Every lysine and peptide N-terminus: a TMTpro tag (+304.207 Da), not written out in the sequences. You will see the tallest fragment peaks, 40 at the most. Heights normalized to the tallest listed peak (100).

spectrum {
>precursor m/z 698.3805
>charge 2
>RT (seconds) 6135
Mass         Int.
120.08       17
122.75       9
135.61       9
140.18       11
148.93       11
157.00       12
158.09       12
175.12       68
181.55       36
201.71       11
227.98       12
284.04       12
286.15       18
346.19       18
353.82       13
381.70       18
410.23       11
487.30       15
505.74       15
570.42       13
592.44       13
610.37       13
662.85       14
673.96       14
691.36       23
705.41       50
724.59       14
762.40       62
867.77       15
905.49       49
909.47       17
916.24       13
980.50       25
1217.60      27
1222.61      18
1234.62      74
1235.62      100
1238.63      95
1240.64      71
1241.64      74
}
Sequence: GEAEAFAIGAR
Confidence: 99%
Alternatives: -
Modified residues: only the fixed ones
Explained intensity: 32%
Backbone bonds with an ion: 6 of 10
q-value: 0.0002
From protein: Flotillin-1 (Flot1, O08917)
Residues: 320-330
Organism: Mus musculus
Fragment annotation: 175.12 = y1 | 487.30 = y5 | 705.41 = y7 | 905.49 = y9 | 691.36 = b4 | 762.40 = b5 | 909.47 = b6 | 980.50 = b7 | 158.09 = y1-NH3 | 286.15 = y3-NH3 | 120.08 = imm. F

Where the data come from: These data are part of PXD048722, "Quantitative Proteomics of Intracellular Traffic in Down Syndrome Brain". Species of origin: Mus musculus. Sample conditions: strain: Ts65Dn x B6C3F1 offspring; material: cerebral cortex synaptic fraction; extract: Triton-insoluble synaptic fraction. The enzyme used for digestion was trypsin. Measured on Orbitrap Fusion.